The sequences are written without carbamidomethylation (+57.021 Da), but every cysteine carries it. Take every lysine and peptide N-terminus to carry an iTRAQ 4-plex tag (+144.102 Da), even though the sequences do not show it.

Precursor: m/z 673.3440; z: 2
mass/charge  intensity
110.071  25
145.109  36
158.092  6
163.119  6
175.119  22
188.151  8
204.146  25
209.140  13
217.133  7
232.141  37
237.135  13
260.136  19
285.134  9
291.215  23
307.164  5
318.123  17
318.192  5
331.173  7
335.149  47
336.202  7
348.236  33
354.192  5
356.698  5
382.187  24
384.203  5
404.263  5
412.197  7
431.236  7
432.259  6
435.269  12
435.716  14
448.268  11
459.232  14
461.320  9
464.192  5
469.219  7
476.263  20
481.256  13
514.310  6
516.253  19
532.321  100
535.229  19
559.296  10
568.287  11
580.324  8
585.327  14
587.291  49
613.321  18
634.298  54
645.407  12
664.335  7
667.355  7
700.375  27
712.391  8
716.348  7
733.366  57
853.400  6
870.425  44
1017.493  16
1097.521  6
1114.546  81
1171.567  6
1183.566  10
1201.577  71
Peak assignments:
m/z 110.07: immonium H
m/z 145.11: whole tag
m/z 158.09: y1-NH3
m/z 175.12: y1
m/z 204.15: a1
m/z 209.14: internal HV-CO
m/z 232.14: b1
m/z 237.14: internal HV
m/z 285.13: internal FH
m/z 318.12: y2-NH3
m/z 335.15: y2
m/z 336.20: internal HVV
m/z 356.70: b5(2+)
m/z 382.19: internal PFH
m/z 384.20: internal FHV
m/z 435.72: y7(2+)
m/z 448.27: a3
m/z 464.19: y3
m/z 476.26: b3
m/z 481.26: internal PFHV
m/z 535.23: y4
m/z 580.32: internal PFHVV
m/z 585.33: a4
m/z 613.32: b4
m/z 634.30: y5
m/z 664.34: prec-H2O(2+)
m/z 712.39: b5
m/z 733.37: y6
m/z 853.40: y7-NH3
m/z 870.43: y7
m/z 1017.49: y8
m/z 1097.52: y9-NH3
m/z 1114.55: y9
m/z 1171.57: b9
Likeliest peptide: SPFHVVAECR (prob. 99%)
Chemical formula: C56[13C]3H92N17[15N]O16S
Monoisotopic mass: 1344.6730 Da
Mass error: +0.3 ppm
Explained intensity: 58%
Measured neutral mass: 1344.673 Da

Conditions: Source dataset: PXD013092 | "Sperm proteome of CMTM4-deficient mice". The sample analysed here came from Mus musculus. Sample conditions: material: sperm; itraq mix: Cmtm4 knockout and wild type. The digestion used trypsin. Instrument of acquisition: Q Exactive.